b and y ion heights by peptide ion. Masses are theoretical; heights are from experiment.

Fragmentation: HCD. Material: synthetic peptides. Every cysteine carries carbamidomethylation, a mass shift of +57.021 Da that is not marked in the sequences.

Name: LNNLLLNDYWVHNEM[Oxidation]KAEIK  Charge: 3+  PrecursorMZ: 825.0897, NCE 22
147.1128 7 y1
228.1343 17 b2
342.1772 22 b3
455.2613 20 b4
568.3453 4 b5
782.3848 6 y12^2+
896.9198 38 y14^2+
953.4618 83 y15^2+
1010.0038 100 y16^2+
1066.5459 17 y17^2+
1107.5360 7 b18^2+
1123.5674 43 y18^2+
1180.5889 7 y19^2+

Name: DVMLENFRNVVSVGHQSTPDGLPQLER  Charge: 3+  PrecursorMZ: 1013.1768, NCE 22
175.1190 7 y1
215.1026 2 b2
304.1616 2 y2
417.2456 2 y3
609.8004 2 b10^2+
642.3569 14 y5
739.3734 9 y13^2+
767.8840 14 y14^2+
812.4625 21 y7
817.4183 7 y15^2+
849.4250 17 b15^2+
860.9343 14 y16^2+
910.4685 2 y17^2+
913.4543 28 b16^2+
956.9703 16 b17^2+
1007.4942 100 b18^2+
1024.5422 29 y9
1113.5341 12 b20^2+
1125.5898 6 y10
1198.5868 10 b22^2+
1212.6219 11 y11
1317.6620 4 b11
1340.6804 6 y12
1432.2058 3 b26^2+
1503.7625 4 b13
1534.7609 2 y14
1560.7839 3 b14

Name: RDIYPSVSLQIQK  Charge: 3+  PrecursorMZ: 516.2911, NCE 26
147.1128 23 y1
272.1353 1 b2
274.6450 2 b4^2+
275.1714 9 y2
315.2027 6 y5^2+
323.1714 9 b5^2+
358.7187 10 y6^2+
366.6874 11 b6^2+
385.2194 25 b3
388.2554 16 y3
408.2529 5 y7^2+
416.2216 3 b7^2+
459.7376 14 b8^2+
500.2953 28 y9^2+
548.2827 95 b4
580.3090 5 b10^2+
629.3981 22 y5
636.8510 3 b11^2+
716.4301 100 y6
732.3675 42 b6
815.4985 18 y7
831.4359 17 b7
902.5306 13 y8
918.4680 7 b8
999.5833 4 y9

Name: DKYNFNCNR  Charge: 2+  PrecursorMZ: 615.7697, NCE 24
175.1190 4 y1
244.1292 34 b2
289.1619 4 y2
407.1925 23 b3
449.1925 8 y3
494.2087 3 y7^2+
521.2354 6 b4
558.2562 40 y8^2+
563.2355 29 y4
668.3038 6 b5
710.3039 29 y5
782.3468 1 b6
824.3468 62 y6
987.4101 100 y7

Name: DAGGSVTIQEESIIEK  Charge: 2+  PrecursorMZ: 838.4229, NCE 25
147.1128 6 y1
187.0713 5 b2
244.0928 4 b3
276.1554 14 y2
301.1143 13 b4
388.1463 19 b5
389.2395 24 y3
487.2147 17 b6
502.3235 5 y4
588.2624 17 b7
589.3555 12 y5
595.3192 1 y10^2+
644.8534 3 y11^2+
701.3464 11 b8
716.8801 3 y13^2+
718.3981 12 y6
745.3909 14 y14^2+
780.9094 1 y15^2+
829.4050 34 b9
847.4407 28 y7
958.4476 12 b10
975.4993 71 y8
1087.4902 3 b11
1088.5834 41 y9
1174.5222 2 b12
1189.6311 100 y10
1287.6063 1 b13
1288.6995 22 y11
1375.7314 7 y12
1400.6903 2 b14
1432.7529 1 y13
1489.7744 3 y14

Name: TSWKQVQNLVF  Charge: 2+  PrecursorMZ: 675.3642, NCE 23
166.0863 6 y1
189.0870 3 b2
265.1547 17 y2
375.1663 2 b3
429.7271 2 b7^2+
486.7485 54 b8^2+
492.2816 1 y4
503.2613 2 b4
543.2905 100 b9^2+
581.3244 1 y9^2+
592.8248 29 b10^2+
620.3402 3 y5
631.3198 3 b5
730.3882 8 b6
858.4468 10 b7
972.4897 16 b8
975.5622 2 y8
1085.5739 27 b9
1161.6415 2 y9
1184.6422 4 b10

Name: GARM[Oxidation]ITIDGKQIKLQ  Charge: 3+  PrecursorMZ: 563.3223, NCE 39
129.0659 11 b2
147.0764 100 y1
216.6048 6 b4^2+
260.1605 43 y2
285.1670 21 b3
323.6707 17 b6^2+
379.2502 5 y6^2+
388.2554 51 y3
407.7609 12 y7^2+
432.2024 16 b4
501.3395 23 y4
521.8164 2 y9^2+
530.2844 3 b10^2+
545.2864 21 b5
594.3137 11 b11^2+
646.3341 34 b6
650.8557 3 b12^2+
757.4930 3 y6
759.4182 11 b7
814.5145 6 y7
874.4451 18 b8
929.5414 7 y8
931.4666 10 b9
1059.5615 4 b10

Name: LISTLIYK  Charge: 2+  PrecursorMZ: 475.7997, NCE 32
147.1128 27 y1
227.1754 47 b2
310.1761 79 y2
314.2074 4 b3
415.2551 35 b4
423.2602 28 y3
528.3392 3 b5
536.3442 8 y4
637.3920 8 y5
724.4240 100 y6
837.5081 12 y7

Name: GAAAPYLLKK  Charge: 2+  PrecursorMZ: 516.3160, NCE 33
129.0659 32 b2
136.0737 2 Y immonium
147.1128 10 y1
200.1030 100 b3
271.1401 13 b4
275.2078 15 y2
332.7232 1 y5^2+
368.1928 1 b5
381.2496 57 y6^2+
388.2918 14 y3
416.7682 13 y7^2+
452.2867 5 y8^2+
487.8053 2 y9^2+
501.3759 13 y4
531.2562 1 b6
644.3402 1 b7
664.4392 13 y5
761.4920 90 y6
832.5291 17 y7
903.5662 14 y8

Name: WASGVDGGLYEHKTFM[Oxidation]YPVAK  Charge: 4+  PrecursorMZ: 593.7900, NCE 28
147.1128 17 y1
159.1128 3 y3^2+
218.1499 10 y2
258.1237 28 b2
345.1557 6 b3
414.2711 12 y4
456.2323 6 y11^3+
501.2456 3 b5
510.5868 16 y12^3+
548.2814 11 y13^3+
550.2633 5 b15^3+
550.7941 7 y9^2+
567.2886 8 y14^3+
586.2958 22 y15^3+
619.3235 27 y10^2+
624.6381 16 y16^3+
657.6609 11 y17^3+
676.6680 9 y18^3+
683.8448 24 y11^2+
705.6787 37 y19^3+
724.3698 11 y6
729.3577 11 y20^3+
742.6823 4 b20^3+
765.3765 50 y12^2+
821.9185 11 y13^2+
850.4293 15 y14^2+
871.4382 7 y7
878.9400 46 y15^2+
936.4535 100 y16^2+
972.4859 8 y8
985.9877 8 y17^2+
1014.4984 13 y18^2+

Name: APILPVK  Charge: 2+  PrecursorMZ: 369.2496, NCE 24
147.1128 20 y1
169.0972 10 b2
282.1812 3 b3
285.2047 1 y5^2+
333.7311 100 y6^2+
343.2340 12 y3
395.2653 2 b4
456.3181 12 y4
569.4021 21 y5
591.3865 1 b6
666.4549 9 y6

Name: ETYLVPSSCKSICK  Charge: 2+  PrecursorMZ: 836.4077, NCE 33
147.1128 1 y1
231.0975 5 b2
307.1435 5 y2
394.1609 34 b3
420.2275 1 y3
485.2282 1 y8^2+
507.2449 20 b4
533.7546 11 y9^2+
583.2816 4 b10^2+
583.2888 4 y10^2+
606.3134 3 b5
635.3545 3 y5
721.3625 1 y12^2+
795.3851 3 y6
882.4172 4 y7
969.4492 5 y8
1066.5020 100 y9
1165.5558 13 b10
1165.5704 13 y10
1278.6544 3 y11